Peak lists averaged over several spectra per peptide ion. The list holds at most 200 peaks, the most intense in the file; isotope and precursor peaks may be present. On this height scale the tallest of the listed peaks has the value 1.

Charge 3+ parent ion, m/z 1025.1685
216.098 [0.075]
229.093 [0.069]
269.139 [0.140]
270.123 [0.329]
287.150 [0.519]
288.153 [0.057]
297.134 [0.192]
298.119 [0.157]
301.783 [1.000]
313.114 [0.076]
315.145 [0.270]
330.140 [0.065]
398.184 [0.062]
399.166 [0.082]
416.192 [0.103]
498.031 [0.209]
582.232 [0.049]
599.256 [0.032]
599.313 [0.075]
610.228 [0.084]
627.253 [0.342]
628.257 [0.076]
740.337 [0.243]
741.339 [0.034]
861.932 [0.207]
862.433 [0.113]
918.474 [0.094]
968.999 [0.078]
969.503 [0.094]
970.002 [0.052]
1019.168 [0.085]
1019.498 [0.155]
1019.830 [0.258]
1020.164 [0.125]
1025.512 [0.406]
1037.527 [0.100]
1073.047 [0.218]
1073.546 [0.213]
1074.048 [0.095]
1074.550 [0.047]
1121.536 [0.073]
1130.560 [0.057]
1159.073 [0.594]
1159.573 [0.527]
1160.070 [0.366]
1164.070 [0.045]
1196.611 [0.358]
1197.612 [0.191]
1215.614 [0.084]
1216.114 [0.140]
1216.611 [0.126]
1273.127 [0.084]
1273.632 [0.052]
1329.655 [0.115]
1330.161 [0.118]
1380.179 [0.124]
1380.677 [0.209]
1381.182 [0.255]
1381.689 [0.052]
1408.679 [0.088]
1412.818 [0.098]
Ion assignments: 1196.61 -> y11 | 861.93 -> y16^2 | 918.47 -> y17^2 | 969.00 -> y18^2 | 1037.53 -> y19^2 | 1073.05 -> y20^2 | 1130.56 -> y21^2 | 1159.07 -> y22^2 | 1215.61 -> y23^2 | 1329.66 -> y25^2 | 1380.18 -> y26^2 | 315.15 -> b2 | 416.19 -> b3 | 297.13 -> b2-H2O | 298.12 -> b2-NH3 | 398.18 -> b3-H2O | 399.17 -> b3-NH3 | 627.25 -> b5-NH3 | 740.34 -> b6-NH3 | 287.15 -> a2 | 1019.17 -> p-H2O^3 | 216.10 -> int. TN | 229.09 -> int. NN | 330.14 -> int. TNN | 288.15 -> a2 13C | 628.26 -> b5-NH3 13C | 741.34 -> b6-NH3 13C | 862.43 -> y16^2 13C | 969.50 -> y18^2 13C | 970.00 -> y18^2 13C2 | 1019.50 -> p-H2O^3 13C | 1019.83 -> p-H2O^3 13C2 | 1020.16 -> p-H2O^3 13C3 | 1073.55 -> y20^2 13C | 1074.05 -> y20^2 13C2 | 1074.55 -> y20^2 13C3 | 1159.57 -> y22^2 13C | 1160.07 -> y22^2 13C2 | 1197.61 -> y11 13C | 1216.11 -> y23^2 13C | 1216.61 -> y23^2 13C2 | 1330.16 -> y25^2 13C | 1380.68 -> y26^2 13C | 1381.18 -> y26^2 13C2 | 1381.69 -> y26^2 13C3
Rank 1: QWTNNIGDAHTIGTRPDNGMLSLGVSYR (prob. 90%)
Modifications: none
Elemental formula: C131H205N41O43S
Theoretical neutral mass: 3072.4836 Da
Explained intensity: 73%
Cleavages seen: 11 of 27
Taxon: Escherichia coli
Order taken from the database: Q1-W2, G13-D17, N18-R28

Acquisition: The sample material stems from Escherichia coli. Fragmented by HCD.